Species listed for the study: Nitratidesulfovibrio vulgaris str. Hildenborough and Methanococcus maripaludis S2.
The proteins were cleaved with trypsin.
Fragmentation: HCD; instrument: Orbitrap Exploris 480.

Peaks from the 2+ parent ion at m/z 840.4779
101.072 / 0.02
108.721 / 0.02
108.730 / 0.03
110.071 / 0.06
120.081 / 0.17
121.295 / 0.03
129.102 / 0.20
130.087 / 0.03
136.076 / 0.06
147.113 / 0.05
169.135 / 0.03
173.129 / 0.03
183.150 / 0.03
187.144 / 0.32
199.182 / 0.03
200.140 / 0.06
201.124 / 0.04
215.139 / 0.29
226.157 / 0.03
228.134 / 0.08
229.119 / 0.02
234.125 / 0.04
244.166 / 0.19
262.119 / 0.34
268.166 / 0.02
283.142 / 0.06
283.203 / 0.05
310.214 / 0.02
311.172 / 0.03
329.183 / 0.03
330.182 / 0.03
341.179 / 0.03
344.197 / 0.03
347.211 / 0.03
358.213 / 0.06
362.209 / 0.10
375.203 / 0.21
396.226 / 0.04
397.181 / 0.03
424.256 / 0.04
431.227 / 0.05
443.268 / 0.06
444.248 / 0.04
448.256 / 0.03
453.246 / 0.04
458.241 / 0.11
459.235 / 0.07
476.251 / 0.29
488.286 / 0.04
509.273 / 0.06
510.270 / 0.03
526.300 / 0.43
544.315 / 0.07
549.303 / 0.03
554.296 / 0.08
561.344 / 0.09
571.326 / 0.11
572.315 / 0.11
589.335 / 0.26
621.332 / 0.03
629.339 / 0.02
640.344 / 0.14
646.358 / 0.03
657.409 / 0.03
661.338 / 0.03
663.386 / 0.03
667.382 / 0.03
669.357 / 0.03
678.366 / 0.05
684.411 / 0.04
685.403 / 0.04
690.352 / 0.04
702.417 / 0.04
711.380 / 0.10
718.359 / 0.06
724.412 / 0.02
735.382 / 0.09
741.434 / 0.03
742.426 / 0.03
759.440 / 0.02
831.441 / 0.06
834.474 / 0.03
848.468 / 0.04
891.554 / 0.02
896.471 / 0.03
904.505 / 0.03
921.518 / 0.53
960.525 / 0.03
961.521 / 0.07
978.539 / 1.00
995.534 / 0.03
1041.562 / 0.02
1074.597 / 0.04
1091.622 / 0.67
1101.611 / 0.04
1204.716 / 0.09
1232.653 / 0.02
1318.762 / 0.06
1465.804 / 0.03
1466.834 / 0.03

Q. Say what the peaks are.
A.
- y10, 978.539
- y11, 1091.622
- y9, 921.518
- y5, 526.300
- internal-FN, 262.119
- a2, 187.144
- b4, 476.251
- b2, 215.139
- b5, 589.335
- internal-IFN, 375.203
- y1-18, 129.102
- y2, 244.166
- imm. F, 120.081
- y6, 640.344
- b5-17, 572.315
- b5-18, 571.326
- b4-18, 458.241
- b3, 362.209
- y7, 711.380
- a5, 561.344
- y12, 1204.716
- internal-NI, 228.134
- y10-17, 961.521
- y13, 1318.762
- y3, 358.213
- internal-ANP, 283.142
- internal-NI-28, 200.140
- y5-17, 509.273
- y1, 147.113
- internal-IFNI, 488.286
- y11-17, 1074.597
- internal-FN-28, 234.125
- internal-PLAN, 396.226
- b6, 702.417
- b6-18, 684.411
- y2-18, 226.157
- b7-18, 741.434
- internal-NPAN, 397.181
- a4, 448.256
- y1-17, 130.087
- y3-17, 341.179
- b3-18, 344.197
- b7, 759.440
- internal-LGP, 268.166

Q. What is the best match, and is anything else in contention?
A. TIFNILGPLANPANPK
Confidence in the match: high
Alternatives: none close